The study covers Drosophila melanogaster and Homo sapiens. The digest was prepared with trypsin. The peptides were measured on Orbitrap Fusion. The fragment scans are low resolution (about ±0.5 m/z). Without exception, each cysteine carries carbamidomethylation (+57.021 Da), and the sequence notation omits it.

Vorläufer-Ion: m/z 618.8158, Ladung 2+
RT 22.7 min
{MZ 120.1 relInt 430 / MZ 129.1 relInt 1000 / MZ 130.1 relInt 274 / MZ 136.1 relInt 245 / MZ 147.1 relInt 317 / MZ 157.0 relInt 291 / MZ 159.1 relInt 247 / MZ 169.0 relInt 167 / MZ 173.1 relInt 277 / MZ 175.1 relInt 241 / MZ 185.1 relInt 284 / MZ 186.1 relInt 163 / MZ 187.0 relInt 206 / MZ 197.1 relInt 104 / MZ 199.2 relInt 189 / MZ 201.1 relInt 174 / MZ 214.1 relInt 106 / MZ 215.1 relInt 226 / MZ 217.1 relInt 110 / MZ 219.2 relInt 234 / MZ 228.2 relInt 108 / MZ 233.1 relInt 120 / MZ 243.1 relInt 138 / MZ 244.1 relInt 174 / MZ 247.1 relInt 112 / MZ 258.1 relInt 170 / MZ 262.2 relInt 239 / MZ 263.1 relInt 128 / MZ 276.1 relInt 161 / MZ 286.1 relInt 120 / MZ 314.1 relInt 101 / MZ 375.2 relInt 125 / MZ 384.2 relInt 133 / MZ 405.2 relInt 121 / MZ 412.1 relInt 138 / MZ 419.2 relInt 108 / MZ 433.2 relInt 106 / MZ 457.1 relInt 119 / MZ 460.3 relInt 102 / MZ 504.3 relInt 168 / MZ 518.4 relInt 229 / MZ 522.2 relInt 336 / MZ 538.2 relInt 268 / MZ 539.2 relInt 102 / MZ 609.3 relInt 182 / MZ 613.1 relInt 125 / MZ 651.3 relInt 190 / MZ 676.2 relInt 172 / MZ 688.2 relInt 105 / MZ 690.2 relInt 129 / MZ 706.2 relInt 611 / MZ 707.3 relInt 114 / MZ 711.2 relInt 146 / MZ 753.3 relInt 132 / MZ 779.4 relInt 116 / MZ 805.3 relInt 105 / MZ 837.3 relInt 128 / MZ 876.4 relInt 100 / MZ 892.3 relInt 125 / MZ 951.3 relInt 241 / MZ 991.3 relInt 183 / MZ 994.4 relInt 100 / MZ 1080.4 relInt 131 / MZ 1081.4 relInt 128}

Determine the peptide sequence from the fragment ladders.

For the precursor at m/z 618.8158 in charge state 2+, the neutral mass is 1235.617 Da.

y fragments, read from the C-terminus, starting with one water and one proton (19.018):
y1 147.1: +128.1 = K/Q
y2 276.1: +129.0 = E
y3 375.2: +99.1 = V
y4 538.2: +163.0 = Y
y5 651.3: +113.1 = L/I
y6 837.3: +186.0 = W
y? 951.3: +114.0 = perhaps N, or G + G
y? 1080.4: +129.1 = E
Whole peptide (MH+) minus the last y ion: 156.2 = a gap, perhaps R, or G + V

From the N-terminus, the b series, with one proton (1.007) as its origin:
b? 157.0: +156.0 = a gap, perhaps R, or G + V
b? 286.1: +129.1 = E

Combined: [gap 156.0]E[gap 114.0]WLYVE(K/Q). These steps give only the mass of each gap. I and L are not distinguished.

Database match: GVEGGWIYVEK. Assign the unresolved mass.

The gap of 156.0 is GV, calculated 156.090.
The gap of 114.0 is GG, calculated 114.043.
Total: 1235.619 Da calculated, 1235.617 Da from the precursor.

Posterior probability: 99%
Fragment assignments:
* 147.1 = y1
* 276.1 = y2
* 375.2 = y3
* 538.2 = y4
* 651.3 = y5
* 837.3 = y6
* 419.2 = y6++
* 951.3 = y8
* 1080.4 = y9
* 157.0 = b2
* 286.1 = b3
* 876.4 = y7-H2O
* 129.1 = a2
* 258.1 = a3 or y2-H2O
* 136.1 = immonium Y
* 159.1 = immonium W
* 539.2 = y4 M+1